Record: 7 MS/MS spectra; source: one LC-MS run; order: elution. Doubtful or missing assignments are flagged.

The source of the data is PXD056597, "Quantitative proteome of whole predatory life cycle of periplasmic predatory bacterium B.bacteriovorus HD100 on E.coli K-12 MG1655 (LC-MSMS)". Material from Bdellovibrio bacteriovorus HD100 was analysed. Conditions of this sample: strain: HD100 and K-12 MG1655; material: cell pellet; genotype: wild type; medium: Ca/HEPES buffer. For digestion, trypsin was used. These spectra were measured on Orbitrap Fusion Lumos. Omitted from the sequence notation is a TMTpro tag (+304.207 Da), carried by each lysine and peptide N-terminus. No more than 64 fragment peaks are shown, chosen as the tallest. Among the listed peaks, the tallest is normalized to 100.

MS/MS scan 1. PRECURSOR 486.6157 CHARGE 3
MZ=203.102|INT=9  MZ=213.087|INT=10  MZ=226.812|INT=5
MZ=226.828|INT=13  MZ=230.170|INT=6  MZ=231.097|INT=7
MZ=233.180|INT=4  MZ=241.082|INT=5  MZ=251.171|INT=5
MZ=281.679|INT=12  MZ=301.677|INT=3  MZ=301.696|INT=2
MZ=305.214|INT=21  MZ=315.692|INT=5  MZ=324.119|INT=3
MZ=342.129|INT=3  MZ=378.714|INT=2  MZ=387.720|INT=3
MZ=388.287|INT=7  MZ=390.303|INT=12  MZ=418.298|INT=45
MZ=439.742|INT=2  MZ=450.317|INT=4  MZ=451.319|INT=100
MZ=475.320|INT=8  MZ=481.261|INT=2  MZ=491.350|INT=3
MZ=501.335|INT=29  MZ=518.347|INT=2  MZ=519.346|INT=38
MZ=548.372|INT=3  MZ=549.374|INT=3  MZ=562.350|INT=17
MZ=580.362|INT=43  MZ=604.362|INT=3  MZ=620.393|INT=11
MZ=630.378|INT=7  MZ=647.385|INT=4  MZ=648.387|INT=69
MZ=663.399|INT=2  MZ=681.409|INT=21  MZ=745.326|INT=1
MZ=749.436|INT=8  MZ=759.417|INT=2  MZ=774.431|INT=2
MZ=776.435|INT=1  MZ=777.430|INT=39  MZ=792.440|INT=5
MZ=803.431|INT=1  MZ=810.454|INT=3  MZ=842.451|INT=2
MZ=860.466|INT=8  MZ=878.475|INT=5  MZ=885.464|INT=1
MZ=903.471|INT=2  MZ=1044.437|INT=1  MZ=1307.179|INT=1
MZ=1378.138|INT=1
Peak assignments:
451.319 → y1+
580.362 → y2+
681.409 → y3+
810.454 → y4+
418.298 → b1+
519.346 → b2+
648.387 → b3+
777.430 → b4+
878.475 → b5+
562.350 → y2-H2O+
281.679 → y2-H2O++
663.399 → y3-H2O+
792.440 → y4-H2O+
501.335 → b2-H2O+
630.378 → b3-H2O+
759.417 → b4-H2O+
860.466 → b5-H2O+
390.303 → a1+
491.350 → a2+
620.393 → a3+
749.436 → a4+
203.102 → internal TE-CO
213.087 → internal TE-H2O
231.097 → internal TE
305.214 → cleaved tag
Candidate peptides:
- LTEETEK, 0.95
Modifications: only the fixed ones
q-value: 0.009
Order taken from the database: none

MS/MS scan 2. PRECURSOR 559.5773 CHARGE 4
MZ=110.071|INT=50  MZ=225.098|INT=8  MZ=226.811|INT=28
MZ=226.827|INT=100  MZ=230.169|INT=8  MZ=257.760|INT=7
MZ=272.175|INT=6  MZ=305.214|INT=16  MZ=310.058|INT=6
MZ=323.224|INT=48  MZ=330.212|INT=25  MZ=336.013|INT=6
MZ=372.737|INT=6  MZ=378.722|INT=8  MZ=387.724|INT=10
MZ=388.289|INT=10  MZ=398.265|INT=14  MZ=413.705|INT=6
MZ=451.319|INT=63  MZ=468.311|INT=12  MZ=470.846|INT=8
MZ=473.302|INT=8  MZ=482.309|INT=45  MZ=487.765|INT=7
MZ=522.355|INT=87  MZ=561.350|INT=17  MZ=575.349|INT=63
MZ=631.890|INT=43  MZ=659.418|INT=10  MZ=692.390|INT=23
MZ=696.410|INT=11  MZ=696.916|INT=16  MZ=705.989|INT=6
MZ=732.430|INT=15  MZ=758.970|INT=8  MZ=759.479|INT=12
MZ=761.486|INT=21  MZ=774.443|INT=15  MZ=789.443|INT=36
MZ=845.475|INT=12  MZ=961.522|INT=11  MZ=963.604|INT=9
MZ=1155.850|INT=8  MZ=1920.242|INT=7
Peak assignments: no assignments
Candidate peptides: no confident match

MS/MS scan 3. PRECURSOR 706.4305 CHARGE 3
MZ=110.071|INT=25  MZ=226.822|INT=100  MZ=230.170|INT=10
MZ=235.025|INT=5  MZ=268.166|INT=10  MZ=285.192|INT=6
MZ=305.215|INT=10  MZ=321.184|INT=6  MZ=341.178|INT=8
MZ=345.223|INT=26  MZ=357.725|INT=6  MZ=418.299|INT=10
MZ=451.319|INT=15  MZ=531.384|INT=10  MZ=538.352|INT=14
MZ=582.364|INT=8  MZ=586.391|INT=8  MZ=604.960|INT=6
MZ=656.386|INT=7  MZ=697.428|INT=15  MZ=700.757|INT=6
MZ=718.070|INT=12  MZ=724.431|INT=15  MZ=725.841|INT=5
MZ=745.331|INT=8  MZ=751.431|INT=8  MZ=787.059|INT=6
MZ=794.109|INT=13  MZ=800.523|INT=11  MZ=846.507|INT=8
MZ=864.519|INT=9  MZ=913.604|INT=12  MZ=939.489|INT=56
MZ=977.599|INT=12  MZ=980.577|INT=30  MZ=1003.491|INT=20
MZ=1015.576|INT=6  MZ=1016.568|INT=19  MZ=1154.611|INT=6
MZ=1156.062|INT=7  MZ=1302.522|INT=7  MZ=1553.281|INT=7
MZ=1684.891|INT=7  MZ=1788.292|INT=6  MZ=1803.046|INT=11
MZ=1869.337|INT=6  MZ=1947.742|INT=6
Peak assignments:
451.319 → y1+
538.352 → y2+
724.431 → y3+
1154.611 → y7+
418.299 → b1+
531.384 → b2+
697.428 → b7++
700.757 → precursor-NH3+++
305.215 → cleaved tag
Candidate peptides:
- LLKDSIDWSK, 0.90
Modifications: only the fixed ones
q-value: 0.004
Order taken from the database: D4-D7

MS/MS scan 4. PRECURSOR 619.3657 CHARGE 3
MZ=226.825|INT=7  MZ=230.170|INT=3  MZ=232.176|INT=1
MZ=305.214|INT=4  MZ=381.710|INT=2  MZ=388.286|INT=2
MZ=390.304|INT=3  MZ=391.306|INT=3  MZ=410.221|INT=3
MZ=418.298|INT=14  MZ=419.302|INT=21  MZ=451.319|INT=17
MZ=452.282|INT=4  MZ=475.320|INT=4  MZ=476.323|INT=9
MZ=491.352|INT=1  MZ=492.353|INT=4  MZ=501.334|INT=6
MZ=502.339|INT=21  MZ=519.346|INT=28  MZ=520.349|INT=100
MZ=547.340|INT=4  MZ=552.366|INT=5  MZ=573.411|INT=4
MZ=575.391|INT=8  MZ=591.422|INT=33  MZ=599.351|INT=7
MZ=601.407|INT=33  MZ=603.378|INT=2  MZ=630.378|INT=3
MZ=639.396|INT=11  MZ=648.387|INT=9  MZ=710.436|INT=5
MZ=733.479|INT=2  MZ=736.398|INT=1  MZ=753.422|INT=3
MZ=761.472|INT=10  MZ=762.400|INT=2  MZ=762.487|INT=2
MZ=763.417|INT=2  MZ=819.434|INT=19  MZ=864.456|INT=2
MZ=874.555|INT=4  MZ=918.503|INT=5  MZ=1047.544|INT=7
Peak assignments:
451.319 → y1+
753.422 → y4+
418.298 → b1+
547.340 → b2+
648.387 → b3+
761.472 → b4+
874.555 → b5+
736.398 → y4-NH3+
864.456 → y5-NH3+
630.378 → b3-H2O+
390.304 → a1+
519.346 → a2+
733.479 → a4+
305.214 → cleaved tag
Candidate peptides:
- LETLLTQNGMK, 0.95
Modifications: only the fixed ones
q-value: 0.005
Order taken from the database: T6-Q7, N8-M10

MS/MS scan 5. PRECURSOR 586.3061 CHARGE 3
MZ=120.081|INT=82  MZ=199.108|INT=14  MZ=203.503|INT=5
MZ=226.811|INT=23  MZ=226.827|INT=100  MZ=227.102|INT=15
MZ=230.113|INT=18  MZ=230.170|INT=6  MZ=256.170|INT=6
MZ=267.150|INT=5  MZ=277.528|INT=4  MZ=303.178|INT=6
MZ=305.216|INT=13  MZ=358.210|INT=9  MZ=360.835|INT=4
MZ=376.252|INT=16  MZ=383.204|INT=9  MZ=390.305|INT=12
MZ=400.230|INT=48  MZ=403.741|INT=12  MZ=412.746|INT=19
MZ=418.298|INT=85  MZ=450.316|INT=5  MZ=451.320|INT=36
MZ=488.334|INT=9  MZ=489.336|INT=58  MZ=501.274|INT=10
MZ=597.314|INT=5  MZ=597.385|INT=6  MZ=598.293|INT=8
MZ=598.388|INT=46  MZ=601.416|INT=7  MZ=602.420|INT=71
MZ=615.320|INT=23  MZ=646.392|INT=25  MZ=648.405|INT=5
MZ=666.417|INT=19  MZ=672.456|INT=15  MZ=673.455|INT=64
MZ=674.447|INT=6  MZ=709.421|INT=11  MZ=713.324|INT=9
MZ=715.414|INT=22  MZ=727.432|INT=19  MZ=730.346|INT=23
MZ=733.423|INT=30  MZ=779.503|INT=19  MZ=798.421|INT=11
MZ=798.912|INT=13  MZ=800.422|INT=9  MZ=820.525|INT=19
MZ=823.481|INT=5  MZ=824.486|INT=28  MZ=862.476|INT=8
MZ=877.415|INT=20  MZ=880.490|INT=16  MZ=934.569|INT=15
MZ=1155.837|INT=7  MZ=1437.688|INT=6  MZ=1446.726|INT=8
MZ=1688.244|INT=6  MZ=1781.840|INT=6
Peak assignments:
303.178 → y3+
400.230 → y4+
501.274 → y5+
615.320 → y6+
730.346 → y7+
877.415 → y8+
418.298 → b1+
646.392 → b3+
733.423 → b4+
880.490 → b5+
383.204 → y4-NH3+
597.314 → y6-H2O+
598.293 → y6-NH3+
713.324 → y7-NH3+
715.414 → b4-H2O+
862.476 → b5-H2O+
390.305 → a1+
120.081 → imm(F)
305.216 → cleaved tag
Candidate peptides:
- LPMSFFDNTPAGR, 0.99
Modifications: only the fixed ones
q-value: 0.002
Order taken from the database: P2-M3, A11-R13
Probable co-eluting peptide: ALIAFNPEFK, charge 3, m/z 586.69; its peaks: y1+ 451.320, b2+ 489.336, y2+ 598.388, b3+ 602.420, b4+ 673.455, y3+ 727.432, b5+ 820.525, y4+ 824.486, b6+ 934.569

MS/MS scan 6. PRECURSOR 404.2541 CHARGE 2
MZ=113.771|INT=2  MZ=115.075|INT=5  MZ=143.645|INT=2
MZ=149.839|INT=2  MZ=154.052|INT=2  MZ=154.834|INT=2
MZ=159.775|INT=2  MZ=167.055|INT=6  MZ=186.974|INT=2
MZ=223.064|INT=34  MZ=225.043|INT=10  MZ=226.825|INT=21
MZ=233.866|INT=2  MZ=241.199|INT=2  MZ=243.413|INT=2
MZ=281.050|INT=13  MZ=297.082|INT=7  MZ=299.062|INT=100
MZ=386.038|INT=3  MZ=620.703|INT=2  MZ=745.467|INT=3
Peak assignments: no assignments
Candidate peptides: not identified

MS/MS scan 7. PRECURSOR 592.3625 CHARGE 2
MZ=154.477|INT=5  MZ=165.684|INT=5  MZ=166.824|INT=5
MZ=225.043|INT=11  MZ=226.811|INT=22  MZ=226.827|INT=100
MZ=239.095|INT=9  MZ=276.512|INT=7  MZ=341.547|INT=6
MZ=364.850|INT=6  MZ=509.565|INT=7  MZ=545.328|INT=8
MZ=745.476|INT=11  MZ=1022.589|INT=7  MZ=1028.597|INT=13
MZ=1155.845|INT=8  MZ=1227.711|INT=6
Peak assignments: no assignments
Candidate peptides: unassigned